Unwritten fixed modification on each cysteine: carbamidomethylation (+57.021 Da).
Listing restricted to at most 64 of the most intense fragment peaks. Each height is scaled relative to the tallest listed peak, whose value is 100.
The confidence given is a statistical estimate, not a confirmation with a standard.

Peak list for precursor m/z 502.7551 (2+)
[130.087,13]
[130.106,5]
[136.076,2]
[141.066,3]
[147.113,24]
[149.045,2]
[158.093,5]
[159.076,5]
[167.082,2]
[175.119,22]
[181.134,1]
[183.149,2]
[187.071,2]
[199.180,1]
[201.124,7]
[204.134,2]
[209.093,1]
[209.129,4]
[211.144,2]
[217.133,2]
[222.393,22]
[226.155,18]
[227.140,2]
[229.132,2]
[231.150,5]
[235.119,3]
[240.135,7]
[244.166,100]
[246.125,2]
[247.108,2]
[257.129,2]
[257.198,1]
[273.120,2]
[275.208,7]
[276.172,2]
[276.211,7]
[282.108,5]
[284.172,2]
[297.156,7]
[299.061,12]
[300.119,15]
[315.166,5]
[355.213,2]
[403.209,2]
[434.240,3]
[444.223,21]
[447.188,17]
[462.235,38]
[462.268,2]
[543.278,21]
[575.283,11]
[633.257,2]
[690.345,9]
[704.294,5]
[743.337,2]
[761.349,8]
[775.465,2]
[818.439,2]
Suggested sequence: GEKFPSDPK (very high, 99%)
Monoisotopic mass: 1003.4975 Da
Precursor mass error: -1.8 ppm
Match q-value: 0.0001
Protein: Pyruvate, phosphate dikinase (KK1_004445, A0A151STM8)
Protein positions: 267-275
Organism: Cajanus cajan
Observed mass: 1003.496 Da
Matched peaks:
y1-NH3	130.087
y1	147.113
a2	159.076
b2	187.071
y2-H2O	226.155
y2-NH3	227.140
y2	244.166
int KF	276.172
int PSD-H2O	282.108
b3-H2O	297.156
int PSD	300.119
b3	315.166
a4	434.240
b4-H2O	444.223
int FPSD	447.188
b4	462.235
y5	543.278
y6	690.345
b7-H2O	743.337
b7	761.349
y7	818.439

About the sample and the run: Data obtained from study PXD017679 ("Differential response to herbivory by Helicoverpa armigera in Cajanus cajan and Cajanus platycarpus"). Sample organism: Cajanus cajan. Leaf proteomes of pod borer susceptible Cajanus cajan and resistant wild relative Cajanus platycarpus are compared after Helicoverpa armigera herbivory. The design likely includes control and herbivore-fed leaves at time points such as 96 h. Experimental condition: material: leaf. Proteins were cut into peptides with trypsin. The instrument used was Q Exactive HF.